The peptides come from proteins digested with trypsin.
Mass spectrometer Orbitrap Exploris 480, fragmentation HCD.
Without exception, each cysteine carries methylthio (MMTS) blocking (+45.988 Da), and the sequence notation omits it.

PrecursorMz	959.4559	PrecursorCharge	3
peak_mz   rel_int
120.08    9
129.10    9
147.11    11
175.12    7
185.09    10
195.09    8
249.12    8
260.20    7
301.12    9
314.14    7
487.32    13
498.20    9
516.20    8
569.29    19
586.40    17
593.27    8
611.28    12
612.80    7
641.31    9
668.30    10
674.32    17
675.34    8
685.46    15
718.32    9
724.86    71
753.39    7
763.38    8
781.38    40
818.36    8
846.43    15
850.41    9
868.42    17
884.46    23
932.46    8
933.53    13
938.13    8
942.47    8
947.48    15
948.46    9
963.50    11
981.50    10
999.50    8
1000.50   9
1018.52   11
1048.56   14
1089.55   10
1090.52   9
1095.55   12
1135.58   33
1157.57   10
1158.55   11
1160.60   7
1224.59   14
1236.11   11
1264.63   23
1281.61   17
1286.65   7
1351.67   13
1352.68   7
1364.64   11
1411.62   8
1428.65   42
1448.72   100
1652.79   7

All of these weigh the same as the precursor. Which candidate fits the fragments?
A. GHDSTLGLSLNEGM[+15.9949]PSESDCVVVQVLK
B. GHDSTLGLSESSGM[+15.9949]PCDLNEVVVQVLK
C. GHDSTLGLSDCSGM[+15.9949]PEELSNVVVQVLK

Option: A; peptide: GHDSTLGLSLNEGM[+15.9949]PSESDCVVVQVLK. Ion types: b and y; matched: 26 for A, 11 for B and 11 for C.

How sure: 99%
Ion assignments: y1-H2O at 129.10; y1 at 147.11; int(PS) at 185.09; b2 at 195.09; y2 at 260.20; int(NEG) at 301.12; int(PSE) at 314.14; y4 at 487.32; b5 at 498.20; int(PSESD) at 516.20; y5 at 586.40; b6-H2O at 593.27; b6 at 611.28; b12(2+) at 612.80; b13(2+) at 641.31; b7 at 668.30; y6 at 685.46; y13(2+) at 724.86; a8 at 753.39; b8-H2O at 763.38; b8 at 781.38; b9-H2O at 850.41; b9 at 868.42; y8 at 933.53; b10-H2O at 963.50; b10 at 981.50; y9 at 1048.56; b11 at 1095.55; y10 at 1135.58; b12 at 1224.59; y11 at 1264.63; b13 at 1281.61; y12 at 1351.67; b14-CH4SO at 1364.64; b14-NH3 at 1411.62; b14 at 1428.65; y13 at 1448.72; y15 at 1652.79